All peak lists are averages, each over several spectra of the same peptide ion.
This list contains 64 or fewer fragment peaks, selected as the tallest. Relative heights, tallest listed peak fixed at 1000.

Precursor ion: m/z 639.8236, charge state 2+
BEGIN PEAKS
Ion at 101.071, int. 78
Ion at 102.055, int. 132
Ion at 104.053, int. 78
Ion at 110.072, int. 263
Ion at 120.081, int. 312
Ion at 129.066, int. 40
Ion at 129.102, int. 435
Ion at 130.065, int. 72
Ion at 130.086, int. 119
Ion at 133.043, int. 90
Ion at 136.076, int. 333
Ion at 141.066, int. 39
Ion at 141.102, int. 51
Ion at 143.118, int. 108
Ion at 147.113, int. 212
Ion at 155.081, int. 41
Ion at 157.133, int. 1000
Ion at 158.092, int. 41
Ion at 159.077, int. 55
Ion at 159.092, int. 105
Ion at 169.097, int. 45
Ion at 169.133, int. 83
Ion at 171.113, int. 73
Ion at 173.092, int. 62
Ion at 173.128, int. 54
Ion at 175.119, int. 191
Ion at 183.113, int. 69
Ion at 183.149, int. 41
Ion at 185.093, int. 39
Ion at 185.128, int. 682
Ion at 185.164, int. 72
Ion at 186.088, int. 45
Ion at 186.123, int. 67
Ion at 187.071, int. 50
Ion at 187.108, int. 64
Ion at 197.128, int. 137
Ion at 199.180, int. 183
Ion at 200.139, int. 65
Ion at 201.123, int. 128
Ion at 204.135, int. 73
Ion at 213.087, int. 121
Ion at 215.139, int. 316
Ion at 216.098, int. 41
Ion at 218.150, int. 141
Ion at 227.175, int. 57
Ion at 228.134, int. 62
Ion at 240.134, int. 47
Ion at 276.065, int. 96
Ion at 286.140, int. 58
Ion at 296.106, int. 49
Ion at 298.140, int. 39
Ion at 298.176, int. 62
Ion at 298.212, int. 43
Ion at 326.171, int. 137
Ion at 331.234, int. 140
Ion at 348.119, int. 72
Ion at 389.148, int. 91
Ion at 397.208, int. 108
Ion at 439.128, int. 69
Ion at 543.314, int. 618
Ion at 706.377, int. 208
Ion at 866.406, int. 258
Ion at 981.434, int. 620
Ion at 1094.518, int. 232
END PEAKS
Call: ALIDC(cam)YPDIAK, 99%
Elemental formula: C57H91N13O18S; Theoretical neutral mass: 1277.6326 Da; Intensity explained: 65%; Order taken from the database: A1-L2, P7-D8
Fragment assignments: y1-H2O = 129.102, y1-NH3 = 130.086, imm. C(cam) = 133.043, imm. Y = 136.076, y1 = 147.113, a2 = 157.133, internal-PD-CO = 185.093, b2 = 185.128, internal-LI-CO = 199.180, y2-H2O = 200.139, y2-NH3 = 201.123, internal-PD = 213.087, y2 = 218.150, internal-LI = 227.175, internal-DC(cam) = 276.065, b3 = 298.212, internal-PDI = 326.171, y3 = 331.234, internal-IDC(cam) = 389.148, internal-PDIA = 397.208, internal-DC(cam)Y = 439.128, y5 = 543.314, y6 = 706.377, y7 = 866.406, y8 = 981.434, y9 = 1094.518

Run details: Species: Escherichia coli. Ions fragmented via HCD.